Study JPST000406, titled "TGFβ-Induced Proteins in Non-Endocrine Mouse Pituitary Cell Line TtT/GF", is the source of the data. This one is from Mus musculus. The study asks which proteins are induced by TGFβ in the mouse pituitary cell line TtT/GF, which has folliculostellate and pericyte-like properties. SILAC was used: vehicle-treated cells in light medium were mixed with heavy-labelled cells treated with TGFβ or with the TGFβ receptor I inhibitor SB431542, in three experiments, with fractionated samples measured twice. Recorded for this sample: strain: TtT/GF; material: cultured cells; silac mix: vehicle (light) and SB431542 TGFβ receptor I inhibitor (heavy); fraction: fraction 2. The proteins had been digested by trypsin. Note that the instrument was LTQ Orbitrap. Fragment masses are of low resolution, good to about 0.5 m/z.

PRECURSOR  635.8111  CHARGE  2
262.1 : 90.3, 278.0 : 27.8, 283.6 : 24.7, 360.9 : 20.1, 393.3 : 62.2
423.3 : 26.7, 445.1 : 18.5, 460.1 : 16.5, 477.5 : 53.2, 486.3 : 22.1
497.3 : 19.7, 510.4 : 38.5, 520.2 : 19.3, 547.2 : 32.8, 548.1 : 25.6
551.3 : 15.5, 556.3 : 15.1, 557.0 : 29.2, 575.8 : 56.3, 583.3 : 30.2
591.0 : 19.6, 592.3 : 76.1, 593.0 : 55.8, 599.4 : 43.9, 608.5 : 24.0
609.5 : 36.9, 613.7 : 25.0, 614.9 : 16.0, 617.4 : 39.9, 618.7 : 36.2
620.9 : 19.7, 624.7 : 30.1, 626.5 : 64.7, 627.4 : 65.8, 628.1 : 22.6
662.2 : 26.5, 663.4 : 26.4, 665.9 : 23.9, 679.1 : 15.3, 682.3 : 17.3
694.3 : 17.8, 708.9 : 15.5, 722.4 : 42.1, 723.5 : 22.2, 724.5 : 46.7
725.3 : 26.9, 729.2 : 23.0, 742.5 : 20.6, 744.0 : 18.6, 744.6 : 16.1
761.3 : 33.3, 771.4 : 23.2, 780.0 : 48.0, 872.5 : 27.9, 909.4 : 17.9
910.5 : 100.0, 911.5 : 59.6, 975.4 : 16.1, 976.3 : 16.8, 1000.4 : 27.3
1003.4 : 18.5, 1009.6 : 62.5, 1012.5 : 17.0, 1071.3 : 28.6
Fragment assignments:
y5: 510.4
y6 +V: 609.5
y7 +D: 724.5
y8 +W: 910.5
y9 +V: 1009.6
b2 +FN: 262.1
b4 +VW: 547.2
b6 +DV: 761.3
y7 13C: 725.3
y8 13C: 911.5
Best candidate: FNVWDVGGQDK(+6)
Match confidence: firm, 99%
Alternative assignments: none found
Elemental formula: C51[13C]6H81N15O18 | Precursor error: -0.7 ppm | Source protein: ADP-ribosylation factor 6 (Arf6, P62331) | Location: 59-69 | Species: Mus musculus | Order taken from the database: F1-N2, G7-K11